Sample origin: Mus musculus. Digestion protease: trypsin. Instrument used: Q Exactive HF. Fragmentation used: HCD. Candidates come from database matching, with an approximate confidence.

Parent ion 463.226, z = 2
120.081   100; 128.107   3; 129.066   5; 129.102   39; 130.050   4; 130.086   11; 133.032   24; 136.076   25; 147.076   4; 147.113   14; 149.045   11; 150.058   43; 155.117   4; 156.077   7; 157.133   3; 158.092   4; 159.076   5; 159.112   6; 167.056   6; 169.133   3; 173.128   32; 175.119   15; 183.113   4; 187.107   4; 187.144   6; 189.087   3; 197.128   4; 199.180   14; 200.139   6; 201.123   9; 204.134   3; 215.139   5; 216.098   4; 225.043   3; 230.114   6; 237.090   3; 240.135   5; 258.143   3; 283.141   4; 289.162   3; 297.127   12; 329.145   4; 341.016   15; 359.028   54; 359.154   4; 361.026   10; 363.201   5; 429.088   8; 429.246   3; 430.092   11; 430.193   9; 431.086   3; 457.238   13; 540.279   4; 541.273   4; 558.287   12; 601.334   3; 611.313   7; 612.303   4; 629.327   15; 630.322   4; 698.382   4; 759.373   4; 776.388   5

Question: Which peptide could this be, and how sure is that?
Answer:
1) KATQEAFM: very strong

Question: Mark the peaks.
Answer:
ion	m/z
y1	150.058
y2	297.127
b2	200.139
b4	429.246
b5	558.287
b6	629.327
b7	776.388
b2-NH3	183.113
b5-H2O	540.279
b6-H2O	611.313
b6-NH3	612.303
b7-NH3	759.373
a6	601.334
int QEA	329.145
int TQE	359.154
int ATQE	430.193
imm F	120.081

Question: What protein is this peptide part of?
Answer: Fructose-bisphosphate aldolase B (Aldob, Q91Y97), residues 322 to 329.

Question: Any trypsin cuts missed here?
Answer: 1 (after K1).